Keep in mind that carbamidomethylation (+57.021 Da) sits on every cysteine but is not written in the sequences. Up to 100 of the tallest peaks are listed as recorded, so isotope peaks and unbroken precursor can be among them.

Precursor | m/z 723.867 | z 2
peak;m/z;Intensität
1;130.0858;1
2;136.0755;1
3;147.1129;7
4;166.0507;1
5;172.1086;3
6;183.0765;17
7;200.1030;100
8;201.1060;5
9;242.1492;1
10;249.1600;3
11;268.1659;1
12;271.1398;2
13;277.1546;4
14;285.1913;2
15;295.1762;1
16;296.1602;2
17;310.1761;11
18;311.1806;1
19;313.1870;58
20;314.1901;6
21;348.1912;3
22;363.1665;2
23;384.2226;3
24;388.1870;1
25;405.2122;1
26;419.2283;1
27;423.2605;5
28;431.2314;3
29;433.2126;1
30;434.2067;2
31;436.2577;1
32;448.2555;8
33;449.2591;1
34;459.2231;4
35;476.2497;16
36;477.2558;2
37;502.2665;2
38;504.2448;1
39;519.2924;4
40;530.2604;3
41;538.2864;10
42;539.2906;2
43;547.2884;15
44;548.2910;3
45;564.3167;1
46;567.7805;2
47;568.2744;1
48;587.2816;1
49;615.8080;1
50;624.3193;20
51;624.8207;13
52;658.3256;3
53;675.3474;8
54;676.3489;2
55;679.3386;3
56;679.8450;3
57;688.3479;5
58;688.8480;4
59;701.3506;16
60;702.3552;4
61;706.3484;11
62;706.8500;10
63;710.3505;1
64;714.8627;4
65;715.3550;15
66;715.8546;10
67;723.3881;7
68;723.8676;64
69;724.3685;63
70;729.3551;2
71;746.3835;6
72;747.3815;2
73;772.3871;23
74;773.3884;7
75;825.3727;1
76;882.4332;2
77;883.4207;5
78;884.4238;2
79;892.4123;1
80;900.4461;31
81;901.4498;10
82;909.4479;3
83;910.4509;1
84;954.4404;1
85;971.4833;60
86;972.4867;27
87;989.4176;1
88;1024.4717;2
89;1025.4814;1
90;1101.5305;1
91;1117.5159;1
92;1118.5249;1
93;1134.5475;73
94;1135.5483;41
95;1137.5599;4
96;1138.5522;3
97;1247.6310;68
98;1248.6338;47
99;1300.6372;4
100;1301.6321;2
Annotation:
y1+ +K: 147.11
y2+ +Y: 310.18
y3+ +L: 423.26
y4+ +D: 538.29
y5+ +Y: 701.35
y6+ +A: 772.39
y7+ +Q: 900.45
y8+ +A: 971.48
y9+ +Y: 1134.55
y9++: 567.78
y10+ +L: 1247.63
y10++: 624.32
y11++ +Q: 688.35
b2+ +AQ: 200.10
b3+ +L: 313.19
b4+ +Y: 476.25
b5+ +A: 547.29
b6+ +Q: 675.35
b7+ +A: 746.38
b8+ +Y: 909.45
b9+ +D: 1024.47
b10+ +L: 1137.56
y1-NH3+: 130.09
y7-H2O+: 882.43
y7-NH3+: 883.42
y9-NH3+: 1117.52
y10-NH3++: 615.81
y11-H2O++: 679.34
b2-NH3+: 183.08
b3-H2O+: 295.18
b3-NH3+: 296.16
b4-NH3+: 459.22
b5-NH3+: 530.26
b6-NH3+: 658.33
b7-NH3+: 729.36
b8-NH3+: 892.41
a2+: 172.11
a3+: 285.19
a4+: 448.26
a5+: 519.29
precursor-H2O++: 714.86
precursor-NH3++: 715.36
precursor++: 723.87
internal QL: 242.15
internal LY-CO: 249.16
internal AQA: 271.14
internal LY: 277.15
internal LYA: 348.19
internal YAQ: 363.17
internal QLY: 405.21
internal YAQA: 434.21
immonium Y: 136.08
b2+ iso1: 201.11
y2+ iso1: 311.18
b3+ iso1: 314.19
a4+ iso1: 449.26
b4+ iso1: 477.26
y4+ iso1: 539.29
b5+ iso1: 548.29
y10++ iso1: 624.82
b6+ iso1: 676.35
y11-H2O++ iso1: 679.85
y11++ iso1: 688.85
y5+ iso1: 702.36
precursor-NH3++ iso1: 715.85
precursor++ iso1: 724.37
b7+ iso1: 747.38
y6+ iso1: 773.39
y7-NH3+ iso1: 884.42
y7+ iso1: 901.45
b8+ iso1: 910.45
y8+ iso1: 972.49
b9+ iso1: 1025.48
y9-NH3+ iso1: 1118.52
y9+ iso1: 1135.55
y10+ iso1: 1248.63
Possible sequences:
- AQLYAQAYDLYK (prob. 0.99)
Modified residues: none
Molecular formula: C68H99N15O20
Theoretical neutral mass: 1445.7191 Da
Share of listed intensity explained: 94%

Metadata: Recorded for this sample: run type: standard. Fragmentation type: HCD. Source: synthetic peptides.